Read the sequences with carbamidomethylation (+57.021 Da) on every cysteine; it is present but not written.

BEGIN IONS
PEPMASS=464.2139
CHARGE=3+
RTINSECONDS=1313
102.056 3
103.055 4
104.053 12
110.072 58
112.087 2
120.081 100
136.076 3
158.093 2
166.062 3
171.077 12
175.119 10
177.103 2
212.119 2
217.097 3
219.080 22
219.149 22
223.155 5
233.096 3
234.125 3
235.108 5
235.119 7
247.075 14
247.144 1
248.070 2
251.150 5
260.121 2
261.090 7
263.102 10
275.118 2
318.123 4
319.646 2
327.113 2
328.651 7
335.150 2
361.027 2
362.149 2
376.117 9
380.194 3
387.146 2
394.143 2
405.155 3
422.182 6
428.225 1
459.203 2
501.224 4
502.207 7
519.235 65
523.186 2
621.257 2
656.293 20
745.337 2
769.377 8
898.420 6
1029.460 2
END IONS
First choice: VFDMELHPSCR
Confidence: very strong, 99%
Modifications: only the fixed ones
Molecular formula: C59H91N17O18S2
Theoretical neutral mass: 1389.6169 Da
Precursor error: +2.1 ppm
Matched intensity: 90%
Cleavages seen: 9 of 10
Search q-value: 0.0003
From protein: Procollagen C-endopeptidase enhancer 1 (Pcolce, Q61398)
Protein's organism: Mus musculus
Precursor neutral mass: 1389.620 Da
Residues whose order the peaks leave open: V1-F2
Peak annotations:
102.056,immonium E
104.053,immonium M
110.072,immonium H
112.087,immonium R-NH3
120.081,immonium F
158.093,y1-NH3
175.119,y1
219.080,internal-DM-CO
219.149,a2
223.155,internal-LH-CO
233.096,internal-ME-CO
235.108,internal-FD-CO
235.119,internal-HP
247.075,internal-DM
247.144,b2
248.070,internal-SC
251.150,internal-LH
260.121,y4^2
261.090,internal-ME
263.102,internal-FD
318.123,y2-NH3
319.646,y5-H2O^2
328.651,y5^2
335.150,y2
376.117,internal-DME
380.194,internal-ELH
394.143,internal-FDM
405.155,y3-NH3
422.182,y3
501.224,y4-H2O
502.207,y4-NH3
519.235,y4
523.186,internal-FDME
656.293,y5
769.377,y6
898.420,y7
1029.460,y8

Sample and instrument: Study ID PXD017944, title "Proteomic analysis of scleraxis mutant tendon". Biological source: Mus musculus. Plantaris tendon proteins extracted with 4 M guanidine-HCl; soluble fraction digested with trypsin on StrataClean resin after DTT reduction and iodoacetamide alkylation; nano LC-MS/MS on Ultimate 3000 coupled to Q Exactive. Sample conditions: material: plantaris tendon; genotype: wild type; treatment: mechanical overload; time: 14 days overload; extract: 4 M guanidine-HCl soluble fraction. The peptides result from digestion with trypsin. Recorded on Q Exactive.